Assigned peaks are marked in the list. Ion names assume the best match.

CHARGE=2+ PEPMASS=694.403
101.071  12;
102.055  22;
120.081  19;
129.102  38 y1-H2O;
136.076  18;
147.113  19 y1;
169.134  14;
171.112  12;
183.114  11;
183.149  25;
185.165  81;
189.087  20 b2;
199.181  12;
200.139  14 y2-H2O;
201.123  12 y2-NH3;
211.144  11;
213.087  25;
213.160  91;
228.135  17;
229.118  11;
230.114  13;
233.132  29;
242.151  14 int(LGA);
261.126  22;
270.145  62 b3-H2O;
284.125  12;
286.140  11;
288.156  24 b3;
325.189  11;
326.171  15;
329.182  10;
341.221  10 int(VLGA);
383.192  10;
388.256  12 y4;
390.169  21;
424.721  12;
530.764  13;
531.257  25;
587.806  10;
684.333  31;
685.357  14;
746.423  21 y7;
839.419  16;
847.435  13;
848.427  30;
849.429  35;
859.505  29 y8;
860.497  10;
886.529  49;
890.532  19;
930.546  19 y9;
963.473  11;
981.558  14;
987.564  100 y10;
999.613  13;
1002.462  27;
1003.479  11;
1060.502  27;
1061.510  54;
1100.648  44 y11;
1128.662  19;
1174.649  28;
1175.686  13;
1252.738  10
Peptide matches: {"TSVLGAINMLGLAK": 0.95}
Modified residues: none
Chemical formula: C61H110N16O18S
Matched intensity: 30%
Bonds covered: 8 of 13
Observed mass: 1386.791 Da
Residues whose order the peaks leave open: T1-S2, N8-L10, G11-A13

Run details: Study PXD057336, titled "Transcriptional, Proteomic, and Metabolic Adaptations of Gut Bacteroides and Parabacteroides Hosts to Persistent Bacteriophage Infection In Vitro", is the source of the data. Protease: trypsin. The measurements used Orbitrap Exploris 480 as the mass spectrometer and HCD for fragmentation.